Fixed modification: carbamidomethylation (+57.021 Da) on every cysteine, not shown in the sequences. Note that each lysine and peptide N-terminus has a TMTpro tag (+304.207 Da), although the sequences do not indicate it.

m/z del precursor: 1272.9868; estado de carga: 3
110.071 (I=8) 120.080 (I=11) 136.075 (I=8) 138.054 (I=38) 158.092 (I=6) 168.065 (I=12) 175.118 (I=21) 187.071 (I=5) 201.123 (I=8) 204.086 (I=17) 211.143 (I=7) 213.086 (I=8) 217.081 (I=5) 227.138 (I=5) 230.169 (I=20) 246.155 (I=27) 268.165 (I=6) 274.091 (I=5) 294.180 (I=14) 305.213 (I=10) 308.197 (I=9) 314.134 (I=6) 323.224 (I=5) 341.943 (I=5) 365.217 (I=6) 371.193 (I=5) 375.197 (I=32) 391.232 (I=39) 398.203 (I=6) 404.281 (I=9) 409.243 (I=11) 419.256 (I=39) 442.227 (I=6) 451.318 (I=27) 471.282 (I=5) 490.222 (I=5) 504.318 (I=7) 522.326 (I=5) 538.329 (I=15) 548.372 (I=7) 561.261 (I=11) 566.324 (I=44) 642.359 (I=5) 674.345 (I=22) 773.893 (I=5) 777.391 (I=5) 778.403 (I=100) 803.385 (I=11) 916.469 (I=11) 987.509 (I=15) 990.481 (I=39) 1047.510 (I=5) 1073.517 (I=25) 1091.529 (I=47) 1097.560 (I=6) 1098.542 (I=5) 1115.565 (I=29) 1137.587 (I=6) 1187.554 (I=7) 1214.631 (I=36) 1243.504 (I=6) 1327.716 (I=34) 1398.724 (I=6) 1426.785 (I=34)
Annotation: 120.080 -> imm(F); 158.092 -> y1-NH3; 175.118 -> y1; 187.071 -> internal AD; 211.143 -> internal PL; 213.086 -> internal PD; 217.081 -> internal DT; 246.155 -> y2; 305.213 -> cleaved tag; 308.197 -> internal PPL; 314.134 -> internal PDT; 375.197 -> y3; 409.243 -> internal TPPL; 419.256 -> b1; 442.227 -> internal QALE; 490.222 -> y4; 522.326 -> internal PPLTI; 538.329 -> a2; 561.261 -> y5; 566.324 -> b2; 674.345 -> y6; 778.403 -> b4; 803.385 -> y7; 916.469 -> y8; 987.509 -> y9; 990.481 -> b6; 1073.517 -> b7-H2O; 1091.529 -> b7; 1097.560 -> y10-H2O; 1098.542 -> y10-NH3; 1115.565 -> y10; 1214.631 -> y11; 1327.716 -> y12; 1398.724 -> b10; 1426.785 -> y13
Top candidate: NFPDPDTPPLTIFSSNDDIVLVQALELADEAR (very high)
Chemical formula: C164[13C]7H267N39[15N]2O57
Theoretical neutral mass: 3815.9430 Da
Precursor mass error: -1.2 ppm
Explained intensity: 70%
Backbone bonds with an ion: 19 of 31
Measured neutral mass: 3815.939 Da
Residues whose order the peaks leave open: P3-D4, P5-D6, P8-L10, T11-I19

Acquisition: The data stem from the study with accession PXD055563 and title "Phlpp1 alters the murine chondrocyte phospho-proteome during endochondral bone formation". The sample material stems from Mus musculus. Conditions of this sample: material: chondrocytes; extract: total protein (unenriched); fraction: 11. The protease used was trypsin. The measurements were made on Orbitrap Fusion Lumos.